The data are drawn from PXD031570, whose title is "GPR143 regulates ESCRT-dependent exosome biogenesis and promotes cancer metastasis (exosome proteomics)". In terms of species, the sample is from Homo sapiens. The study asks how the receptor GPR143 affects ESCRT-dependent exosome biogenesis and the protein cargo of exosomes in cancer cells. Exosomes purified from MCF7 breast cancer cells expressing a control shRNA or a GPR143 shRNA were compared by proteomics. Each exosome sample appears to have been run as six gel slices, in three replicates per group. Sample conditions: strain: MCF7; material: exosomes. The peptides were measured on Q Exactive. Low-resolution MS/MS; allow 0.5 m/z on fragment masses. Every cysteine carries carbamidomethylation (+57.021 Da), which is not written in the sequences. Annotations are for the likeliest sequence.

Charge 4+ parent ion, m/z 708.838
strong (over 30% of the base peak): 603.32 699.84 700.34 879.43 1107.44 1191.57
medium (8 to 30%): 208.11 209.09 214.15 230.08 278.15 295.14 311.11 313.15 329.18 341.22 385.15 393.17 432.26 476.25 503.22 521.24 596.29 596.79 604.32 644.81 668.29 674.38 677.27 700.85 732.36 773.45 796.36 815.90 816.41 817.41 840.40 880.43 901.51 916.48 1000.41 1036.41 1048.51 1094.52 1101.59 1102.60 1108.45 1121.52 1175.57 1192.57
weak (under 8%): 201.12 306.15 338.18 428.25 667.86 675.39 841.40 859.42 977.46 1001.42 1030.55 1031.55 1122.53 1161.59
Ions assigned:
mz,ion
278.15,a3
306.15,b3
313.15,y3-H2O
667.86,b11++
700.34,b16+++
879.43,b8-H2O
880.43,b8-H2O isotope
916.48,y7
1000.41,b16-H3PO4++
1030.55,y8
1175.57,y9-H3PO4
Call: YAAELHLVHWNPKY[+79.9663]NT[+79.9663]FKEALK (more likely than not, 80%); or Y[+79.9663]AAELHLVHWNPKYNT[+79.9663]FKEALK (less likely, 10%)
The doubt is over which residue is modified.
Species: Homo sapiens